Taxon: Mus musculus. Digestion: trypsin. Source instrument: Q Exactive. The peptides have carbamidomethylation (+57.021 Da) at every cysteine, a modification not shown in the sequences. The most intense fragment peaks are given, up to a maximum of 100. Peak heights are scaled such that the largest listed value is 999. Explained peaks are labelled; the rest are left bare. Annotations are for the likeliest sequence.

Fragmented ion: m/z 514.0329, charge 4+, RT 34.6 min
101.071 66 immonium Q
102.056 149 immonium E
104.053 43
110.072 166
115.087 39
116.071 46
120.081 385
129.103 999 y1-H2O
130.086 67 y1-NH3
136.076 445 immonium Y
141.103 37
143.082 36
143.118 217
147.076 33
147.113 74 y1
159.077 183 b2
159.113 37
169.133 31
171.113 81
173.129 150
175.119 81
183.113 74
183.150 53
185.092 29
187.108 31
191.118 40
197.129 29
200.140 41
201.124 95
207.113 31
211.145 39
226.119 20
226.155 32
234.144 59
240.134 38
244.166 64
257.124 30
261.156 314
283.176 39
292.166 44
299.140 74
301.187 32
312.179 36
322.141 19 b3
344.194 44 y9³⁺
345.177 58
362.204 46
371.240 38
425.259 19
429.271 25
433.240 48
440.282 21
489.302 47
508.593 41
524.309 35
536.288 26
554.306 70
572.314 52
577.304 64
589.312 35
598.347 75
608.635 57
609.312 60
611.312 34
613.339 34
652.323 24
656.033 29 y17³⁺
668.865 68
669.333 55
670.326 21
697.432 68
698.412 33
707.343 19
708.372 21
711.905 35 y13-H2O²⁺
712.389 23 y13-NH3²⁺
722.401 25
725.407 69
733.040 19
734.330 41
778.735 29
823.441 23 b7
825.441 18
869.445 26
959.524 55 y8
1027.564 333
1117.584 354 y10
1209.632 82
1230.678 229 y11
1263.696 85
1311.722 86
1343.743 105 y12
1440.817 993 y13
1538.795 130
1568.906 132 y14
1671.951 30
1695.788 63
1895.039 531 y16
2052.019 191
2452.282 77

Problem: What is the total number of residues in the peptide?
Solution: 18 amino acid residues.

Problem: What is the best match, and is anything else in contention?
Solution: SAYYKPLLSAEEAAKQRK - confident, 99%

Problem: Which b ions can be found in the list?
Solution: b2, b3 and b7.

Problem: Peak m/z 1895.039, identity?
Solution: The signal at m/z 1895.039 corresponds to y16, namely the last 16 residues (YYKPLLSAEEAAKQRK), charge 1+.